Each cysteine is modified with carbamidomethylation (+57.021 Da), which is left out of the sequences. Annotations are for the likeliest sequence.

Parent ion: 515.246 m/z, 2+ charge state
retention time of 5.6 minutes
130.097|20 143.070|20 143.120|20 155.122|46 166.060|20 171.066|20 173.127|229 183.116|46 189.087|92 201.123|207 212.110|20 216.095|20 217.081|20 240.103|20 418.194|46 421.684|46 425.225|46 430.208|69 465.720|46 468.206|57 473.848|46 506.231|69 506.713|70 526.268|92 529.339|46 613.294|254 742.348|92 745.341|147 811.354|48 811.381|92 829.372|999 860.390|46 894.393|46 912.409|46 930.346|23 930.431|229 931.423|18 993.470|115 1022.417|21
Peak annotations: y(4) at 526.268, y(5) at 613.294, y(6) at 742.348, y(7) at 829.372, y(8) at 930.431, y(8)++ at 465.720, b(2) at 201.123, y(7)-H2O at 811.354, y(8)-H2O at 912.409, b(2)-H2O at 183.116, a(2) at 173.127, precursor-H2O++ at 506.231, int. TS at 189.087
Candidates, best first:
1. VTSESYTSR	near certain
PTMs: none; Elemental formula: C42H68N12O18; Calculated mass: 1028.4775 Da; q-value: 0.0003

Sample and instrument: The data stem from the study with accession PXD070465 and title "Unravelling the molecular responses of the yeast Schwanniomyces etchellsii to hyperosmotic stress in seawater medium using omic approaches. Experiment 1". Recorded for this sample: organism: Schwanniomyces etchellsii; strain: CECT 11406; material: yeast cells. The proteins were cleaved with trypsin. Spectrometer: TripleTOF 6600+.